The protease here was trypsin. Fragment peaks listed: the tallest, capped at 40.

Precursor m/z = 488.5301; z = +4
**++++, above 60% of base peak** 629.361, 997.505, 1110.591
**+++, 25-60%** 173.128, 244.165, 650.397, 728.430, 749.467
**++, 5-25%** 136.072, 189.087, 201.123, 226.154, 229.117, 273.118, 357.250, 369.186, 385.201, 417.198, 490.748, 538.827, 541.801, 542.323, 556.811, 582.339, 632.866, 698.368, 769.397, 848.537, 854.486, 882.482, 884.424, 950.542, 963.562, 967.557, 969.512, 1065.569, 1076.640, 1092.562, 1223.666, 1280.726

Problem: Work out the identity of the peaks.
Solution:
244.165	y_2
357.250	y_3
542.323	y_5
629.361	y_6
728.430	y_7
369.186	b_3
769.397	b_7
385.201	b_7(2+)
882.482	b_8
997.505	b_9
1110.591	b_10
1223.666	b_11
226.154	y_2-18
490.748	b_9-17(2+)
854.486	a_8
969.512	a_9
201.123	internal ID-28
229.117	internal ID
273.118	internal SNA

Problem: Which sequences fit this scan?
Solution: RPDKSNAIDLLVSGQLPK (confidence 0.99)

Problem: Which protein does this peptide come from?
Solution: MGS-like domain-containing protein (SMACR_05730, A0A8S8ZBR0), residues 485 to 502.

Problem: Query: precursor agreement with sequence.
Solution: Against the calculated m/z of 488.5297, the error is +0.8 ppm.